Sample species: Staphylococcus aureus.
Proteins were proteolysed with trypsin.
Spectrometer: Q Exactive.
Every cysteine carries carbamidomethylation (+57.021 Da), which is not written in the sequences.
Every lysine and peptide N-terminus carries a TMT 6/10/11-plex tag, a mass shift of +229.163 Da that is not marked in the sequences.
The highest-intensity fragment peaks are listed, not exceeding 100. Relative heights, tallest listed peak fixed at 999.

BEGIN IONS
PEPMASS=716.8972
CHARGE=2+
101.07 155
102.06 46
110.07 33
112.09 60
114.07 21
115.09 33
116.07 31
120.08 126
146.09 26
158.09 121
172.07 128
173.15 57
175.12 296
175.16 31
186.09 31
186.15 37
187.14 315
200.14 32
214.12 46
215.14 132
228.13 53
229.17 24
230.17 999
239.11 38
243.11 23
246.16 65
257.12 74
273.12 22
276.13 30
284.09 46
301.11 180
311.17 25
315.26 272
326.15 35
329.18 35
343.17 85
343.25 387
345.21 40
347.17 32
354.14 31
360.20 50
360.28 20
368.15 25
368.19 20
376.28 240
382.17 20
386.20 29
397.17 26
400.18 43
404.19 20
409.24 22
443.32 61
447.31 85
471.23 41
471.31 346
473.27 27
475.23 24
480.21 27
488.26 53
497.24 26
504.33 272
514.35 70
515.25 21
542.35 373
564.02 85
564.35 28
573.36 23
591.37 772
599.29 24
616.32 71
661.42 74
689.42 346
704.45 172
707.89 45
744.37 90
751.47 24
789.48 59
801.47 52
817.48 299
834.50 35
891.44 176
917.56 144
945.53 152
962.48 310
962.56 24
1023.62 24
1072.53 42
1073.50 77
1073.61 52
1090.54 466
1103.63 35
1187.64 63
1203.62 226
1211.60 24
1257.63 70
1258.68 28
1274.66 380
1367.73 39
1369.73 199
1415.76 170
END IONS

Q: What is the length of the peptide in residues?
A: Its length is 10 residues.

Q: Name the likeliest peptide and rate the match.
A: LQAFQQQNAR (prob. 0.99)

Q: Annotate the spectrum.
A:
101.07 → imm Q
112.09 → imm R-NH3
120.08 → imm F
158.09 → y1-NH3
175.12 → y1
186.09 → NA internal
230.17 → whole tag
243.11 → QN internal
246.16 → y2
257.12 → QQ internal
276.13 → FQ internal
315.26 → a1
343.17 → y3-NH3
343.25 → b1
347.17 → QAF internal
360.20 → y3
404.19 → FQQ internal
443.32 → a2
471.23 → y4-NH3
471.31 → b2
475.23 → QAFQ internal
488.26 → y4
514.35 → a3
542.35 → b3
599.29 → y5-NH3
616.32 → y5
661.42 → a4
689.42 → b4
707.89 → parent-H2O²⁺
744.37 → y6
789.48 → a5
817.48 → b5
891.44 → y7
945.53 → b6
962.48 → y8
1090.54 → y9
1187.64 → b8
1258.68 → b9

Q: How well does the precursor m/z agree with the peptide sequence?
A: The calculated m/z is 716.8966, so the error is +0.9 ppm.